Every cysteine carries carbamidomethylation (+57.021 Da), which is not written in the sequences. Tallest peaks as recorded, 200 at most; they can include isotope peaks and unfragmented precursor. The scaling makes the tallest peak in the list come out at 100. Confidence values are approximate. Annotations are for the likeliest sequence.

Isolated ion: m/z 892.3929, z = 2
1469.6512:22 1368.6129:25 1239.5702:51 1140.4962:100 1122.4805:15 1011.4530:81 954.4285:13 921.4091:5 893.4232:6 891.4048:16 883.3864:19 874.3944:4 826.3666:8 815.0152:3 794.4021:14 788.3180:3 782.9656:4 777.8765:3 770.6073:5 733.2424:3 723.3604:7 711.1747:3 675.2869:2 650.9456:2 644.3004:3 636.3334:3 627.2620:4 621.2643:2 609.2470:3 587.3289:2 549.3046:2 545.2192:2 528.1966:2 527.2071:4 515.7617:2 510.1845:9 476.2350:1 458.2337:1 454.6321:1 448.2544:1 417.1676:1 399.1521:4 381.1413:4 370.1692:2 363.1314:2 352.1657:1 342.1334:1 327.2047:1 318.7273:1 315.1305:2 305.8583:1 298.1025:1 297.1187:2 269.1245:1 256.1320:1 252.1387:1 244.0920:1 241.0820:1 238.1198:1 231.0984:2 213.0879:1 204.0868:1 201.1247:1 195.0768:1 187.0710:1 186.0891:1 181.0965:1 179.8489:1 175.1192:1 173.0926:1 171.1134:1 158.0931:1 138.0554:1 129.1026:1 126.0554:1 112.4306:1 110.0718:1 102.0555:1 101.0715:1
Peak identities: {"175.1192": "y1", "448.2544": "y4", "549.3046": "y5", "636.3334": "y6", "723.3604": "y7", "794.4021": "y8", "954.4285": "y9", "1011.4530": "y10", "1140.4962": "y11", "1239.5702": "y12", "1368.6129": "y13", "1469.6512": "y14", "186.0891": "b2", "315.1305": "b3", "545.2192": "b5", "644.3004": "b6", "1122.4805": "y11-H2O", "297.1187": "b3-H2O", "298.1025": "b3-NH3", "399.1521": "b4-NH3", "527.2071": "b5-H2O", "528.1966": "b5-NH3", "627.2620": "b6-NH3", "101.0715": "a1", "158.0931": "a2", "883.3864": "prec-H2O++", "187.0710": "internal-GE", "213.0879": "internal-ET-H2O", "231.0984": "internal-ET", "102.0555": "immonium E"}
Proposed peptide: QGETEVEGCASSTSSVR (confident)
Mods: only the fixed ones
Bond coverage: 13 of 16

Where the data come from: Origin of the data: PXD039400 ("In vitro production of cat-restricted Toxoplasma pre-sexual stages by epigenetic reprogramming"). The study's record names Homo sapiens and Toxoplasma gondii RH. The protein sample was treated with trypsin for digestion. Spectrometer: Q Exactive HF.